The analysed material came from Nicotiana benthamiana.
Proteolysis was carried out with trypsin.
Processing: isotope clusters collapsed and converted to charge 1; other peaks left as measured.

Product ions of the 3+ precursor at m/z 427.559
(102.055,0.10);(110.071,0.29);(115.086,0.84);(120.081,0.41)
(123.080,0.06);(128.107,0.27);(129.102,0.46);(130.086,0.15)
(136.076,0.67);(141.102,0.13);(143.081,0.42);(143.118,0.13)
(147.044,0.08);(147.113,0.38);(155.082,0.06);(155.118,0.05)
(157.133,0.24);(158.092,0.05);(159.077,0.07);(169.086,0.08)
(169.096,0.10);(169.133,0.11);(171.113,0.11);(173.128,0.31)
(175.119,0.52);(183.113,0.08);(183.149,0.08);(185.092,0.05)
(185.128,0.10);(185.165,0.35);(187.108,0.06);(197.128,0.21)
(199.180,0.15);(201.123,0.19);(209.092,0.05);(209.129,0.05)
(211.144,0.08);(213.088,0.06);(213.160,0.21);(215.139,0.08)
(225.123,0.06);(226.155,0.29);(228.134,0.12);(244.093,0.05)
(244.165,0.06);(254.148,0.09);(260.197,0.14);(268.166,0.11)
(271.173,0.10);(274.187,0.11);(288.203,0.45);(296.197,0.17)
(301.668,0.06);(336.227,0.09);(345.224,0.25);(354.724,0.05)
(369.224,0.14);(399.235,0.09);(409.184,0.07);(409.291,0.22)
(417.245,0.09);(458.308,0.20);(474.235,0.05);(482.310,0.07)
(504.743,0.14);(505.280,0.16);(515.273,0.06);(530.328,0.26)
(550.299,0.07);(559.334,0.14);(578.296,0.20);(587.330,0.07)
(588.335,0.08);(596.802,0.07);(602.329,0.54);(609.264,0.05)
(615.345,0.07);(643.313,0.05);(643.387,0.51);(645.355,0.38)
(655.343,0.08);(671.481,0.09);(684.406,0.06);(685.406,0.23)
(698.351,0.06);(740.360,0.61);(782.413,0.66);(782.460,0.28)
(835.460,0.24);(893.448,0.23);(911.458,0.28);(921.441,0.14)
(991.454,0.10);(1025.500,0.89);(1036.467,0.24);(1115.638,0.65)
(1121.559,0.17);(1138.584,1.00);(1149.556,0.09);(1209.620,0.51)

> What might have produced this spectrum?
AALNEHDLELR
Match confidence: firm, 99%

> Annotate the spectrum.
175.119 -> y1 | 288.203 -> y2 | 417.245 -> y3 | 209.129 -> y3++ | 530.328 -> y4 | 645.355 -> y5 | 782.413 -> y6 | 911.458 -> y7 | 1025.500 -> y8 | 1138.584 -> y9 | 1209.620 -> y10 | 143.081 -> b2 | 158.092 -> y1-NH3 | 271.173 -> y2-NH3 | 399.235 -> y3-H2O | 893.448 -> y7-H2O | 504.743 -> y8-NH3++ | 1121.559 -> y9-NH3 | 596.802 -> y10-NH3++ | 115.086 -> a2 | 102.055 -> imm(E) | 110.071 -> imm(H)

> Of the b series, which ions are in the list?
b2.

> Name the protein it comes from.
E3 ubiquitin protein ligase (LOC104246832, A0A1U7YA79, Nicotiana sylvestris), residues 576 to 586 (shared; other genes: 1).

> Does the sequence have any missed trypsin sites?
It has none.

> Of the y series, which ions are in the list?
y1, y2, y3, y4, y5, y6, y7, y8, y9 and y10.